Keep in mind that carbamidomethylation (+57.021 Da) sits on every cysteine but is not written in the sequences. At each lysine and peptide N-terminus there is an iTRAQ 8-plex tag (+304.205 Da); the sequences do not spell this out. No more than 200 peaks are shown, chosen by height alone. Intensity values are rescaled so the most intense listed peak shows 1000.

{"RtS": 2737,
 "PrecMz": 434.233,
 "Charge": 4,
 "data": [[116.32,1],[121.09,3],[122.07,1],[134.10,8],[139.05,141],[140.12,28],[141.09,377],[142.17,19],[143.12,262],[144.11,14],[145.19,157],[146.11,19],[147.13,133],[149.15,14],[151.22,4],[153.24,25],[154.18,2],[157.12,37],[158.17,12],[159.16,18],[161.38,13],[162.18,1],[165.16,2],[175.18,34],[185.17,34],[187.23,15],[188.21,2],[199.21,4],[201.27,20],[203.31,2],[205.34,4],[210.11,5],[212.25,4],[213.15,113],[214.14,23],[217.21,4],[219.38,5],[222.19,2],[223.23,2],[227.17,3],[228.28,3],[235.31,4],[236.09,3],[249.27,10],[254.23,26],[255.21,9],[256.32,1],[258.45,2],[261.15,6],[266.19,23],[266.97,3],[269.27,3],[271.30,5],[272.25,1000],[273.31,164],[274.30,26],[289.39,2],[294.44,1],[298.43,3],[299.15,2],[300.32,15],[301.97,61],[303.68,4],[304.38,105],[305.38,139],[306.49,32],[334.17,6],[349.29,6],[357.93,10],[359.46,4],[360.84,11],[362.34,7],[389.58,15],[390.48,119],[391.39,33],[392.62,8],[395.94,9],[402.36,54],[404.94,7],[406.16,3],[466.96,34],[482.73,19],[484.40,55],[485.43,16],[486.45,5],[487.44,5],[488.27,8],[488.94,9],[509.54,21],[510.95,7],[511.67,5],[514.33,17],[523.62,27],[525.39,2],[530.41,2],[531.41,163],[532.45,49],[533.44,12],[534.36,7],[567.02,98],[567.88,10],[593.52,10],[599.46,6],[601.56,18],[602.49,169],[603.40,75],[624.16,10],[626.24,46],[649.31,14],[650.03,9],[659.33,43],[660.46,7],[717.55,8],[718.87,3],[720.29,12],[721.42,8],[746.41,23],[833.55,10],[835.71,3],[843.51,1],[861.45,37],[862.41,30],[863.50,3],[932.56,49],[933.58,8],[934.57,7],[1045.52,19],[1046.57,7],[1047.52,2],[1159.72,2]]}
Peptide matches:
  LIADFRDDPDPR: 99%
Matched intensity: 39% | Backbone bonds with an ion: 6 of 11 | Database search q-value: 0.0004 | From protein: Aspartate aminotransferase, cytoplasmic (Got1, P13221) | Position in protein: 21-32 | Residues whose order the peaks leave open: L1-I2, F5-D8, P9-D10
Annotation: 157.12 y1-H2O, 175.18 y1, 254.23 y2-H2O, 272.25 y2, 390.48 a1, 484.40 y4, 485.43 y4 M+1, 509.54 y8++, 531.41 b2, 532.45 b2 M+1, 567.02 y9++, 602.49 b3 or y10++, 626.24 b8++

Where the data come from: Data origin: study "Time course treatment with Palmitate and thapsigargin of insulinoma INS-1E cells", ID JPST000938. Species: Rattus rattus. Sample details: material: INS-1E insulinoma cells; strain: INS-1E. Enzyme: trypsin. Instrument used: LTQ Orbitrap Velos. Fragmentation used: CID. Fragment m/z values are accurate only to about 0.5.